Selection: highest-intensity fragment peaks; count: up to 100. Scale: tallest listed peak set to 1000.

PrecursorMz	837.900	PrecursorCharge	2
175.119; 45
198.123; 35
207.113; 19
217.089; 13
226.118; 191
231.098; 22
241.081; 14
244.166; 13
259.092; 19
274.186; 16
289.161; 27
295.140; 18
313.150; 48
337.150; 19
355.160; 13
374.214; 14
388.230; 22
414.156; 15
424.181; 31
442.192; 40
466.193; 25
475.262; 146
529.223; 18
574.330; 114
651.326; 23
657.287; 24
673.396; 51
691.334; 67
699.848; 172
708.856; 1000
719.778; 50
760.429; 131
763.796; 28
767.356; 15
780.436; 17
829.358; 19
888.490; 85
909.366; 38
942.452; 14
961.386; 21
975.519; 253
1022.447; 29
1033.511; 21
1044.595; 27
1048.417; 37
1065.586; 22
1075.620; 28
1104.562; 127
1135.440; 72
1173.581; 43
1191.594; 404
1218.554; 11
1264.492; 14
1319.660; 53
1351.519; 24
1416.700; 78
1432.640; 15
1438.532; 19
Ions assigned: 175.119 (y1); 198.123 (PQ-CO internal); 226.118 (PQ internal); 231.098 (a2); 241.081 (b2-H2O); 259.092 (b2); 274.186 (y2); 295.140 (PQS-H2O internal); 313.150 (PQS internal); 337.150 (EPQ-H2O internal); 355.160 (EPQ internal); 388.230 (y3); 442.192 (EPQS internal); 466.193 (b4-H2O); 475.262 (y4); 529.223 (PQSES internal); 574.330 (y5); 651.326 (y12-H2O++); 657.287 (PQSESQ internal); 673.396 (y6); 699.848 (y13-H2O++); 708.856 (y13++); 760.429 (y7); 888.490 (y8); 975.519 (y9); 1104.562 (y10); 1173.581 (y11-H2O); 1191.594 (y11); 1319.660 (y12); 1416.700 (y13)
Sequence: EEPQSESQSVVSNVR
Posterior probability: 0.99
Modifications: none | Molecular formula: C67H111N21O29 | Intensity explained: 82% | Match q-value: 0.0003

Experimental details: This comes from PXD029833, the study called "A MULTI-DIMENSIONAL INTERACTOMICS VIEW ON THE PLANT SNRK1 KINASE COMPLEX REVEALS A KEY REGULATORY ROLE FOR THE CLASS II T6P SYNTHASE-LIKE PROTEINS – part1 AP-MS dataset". The sample comes from Arabidopsis thaliana. enzyme=trypsin.